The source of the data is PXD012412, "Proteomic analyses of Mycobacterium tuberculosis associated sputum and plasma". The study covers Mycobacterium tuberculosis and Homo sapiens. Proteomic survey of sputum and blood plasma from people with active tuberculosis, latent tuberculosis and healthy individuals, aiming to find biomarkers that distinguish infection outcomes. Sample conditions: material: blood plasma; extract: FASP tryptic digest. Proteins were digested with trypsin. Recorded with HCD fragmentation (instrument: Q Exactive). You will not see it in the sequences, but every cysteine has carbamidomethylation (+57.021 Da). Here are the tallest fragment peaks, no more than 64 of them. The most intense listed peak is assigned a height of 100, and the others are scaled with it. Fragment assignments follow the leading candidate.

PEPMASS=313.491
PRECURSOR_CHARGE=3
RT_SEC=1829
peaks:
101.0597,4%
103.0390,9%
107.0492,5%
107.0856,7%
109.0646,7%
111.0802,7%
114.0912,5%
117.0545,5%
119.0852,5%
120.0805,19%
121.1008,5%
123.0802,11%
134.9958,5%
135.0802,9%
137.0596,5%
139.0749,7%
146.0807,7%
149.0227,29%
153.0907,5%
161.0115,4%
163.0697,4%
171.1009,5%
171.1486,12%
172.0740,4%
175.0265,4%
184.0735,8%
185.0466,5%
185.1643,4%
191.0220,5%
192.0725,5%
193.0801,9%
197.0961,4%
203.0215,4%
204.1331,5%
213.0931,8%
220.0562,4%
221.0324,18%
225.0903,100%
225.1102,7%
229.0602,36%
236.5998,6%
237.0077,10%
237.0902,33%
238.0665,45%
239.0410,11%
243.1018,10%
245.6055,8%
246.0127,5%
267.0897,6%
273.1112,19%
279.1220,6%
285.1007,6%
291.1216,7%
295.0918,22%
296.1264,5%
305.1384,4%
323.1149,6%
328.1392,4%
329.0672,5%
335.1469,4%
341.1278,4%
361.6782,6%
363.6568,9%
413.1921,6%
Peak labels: {"y(5)++": 328.1392, "y(6)++ +A": 363.6568, "y(7)++ +V": 413.1921, "a(2)+": 185.1643}
ID: LVAELNNK with a calcium ion in place of two protons (+37.947 Da) (unlocalised) - 25%; another sequence or form - 75%
Precursor neutral mass: 937.451 Da